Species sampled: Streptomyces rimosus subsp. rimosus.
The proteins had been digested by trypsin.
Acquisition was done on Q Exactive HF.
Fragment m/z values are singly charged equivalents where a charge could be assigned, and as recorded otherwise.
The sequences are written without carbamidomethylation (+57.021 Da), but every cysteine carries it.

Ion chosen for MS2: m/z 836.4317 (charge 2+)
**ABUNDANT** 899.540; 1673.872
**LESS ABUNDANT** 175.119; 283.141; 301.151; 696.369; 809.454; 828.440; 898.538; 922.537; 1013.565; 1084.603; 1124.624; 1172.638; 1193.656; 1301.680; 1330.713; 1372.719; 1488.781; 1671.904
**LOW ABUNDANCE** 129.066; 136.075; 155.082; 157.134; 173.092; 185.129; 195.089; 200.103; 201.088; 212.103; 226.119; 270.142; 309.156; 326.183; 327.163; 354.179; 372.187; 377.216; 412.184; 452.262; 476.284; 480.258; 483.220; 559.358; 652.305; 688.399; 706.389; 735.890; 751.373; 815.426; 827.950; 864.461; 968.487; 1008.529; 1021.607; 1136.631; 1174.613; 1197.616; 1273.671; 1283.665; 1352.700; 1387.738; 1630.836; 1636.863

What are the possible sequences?
AGATAESADPLETAVLR, probability 0.99

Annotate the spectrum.
y8 898.538
y9 1013.565
y10 1084.603
y1 175.119
b4-H2O 283.141
b4 301.151
y5 559.358
b5-H2O 354.179
b3 200.103
b6-H2O 483.220
b5 372.187
y6 688.399
b2 129.066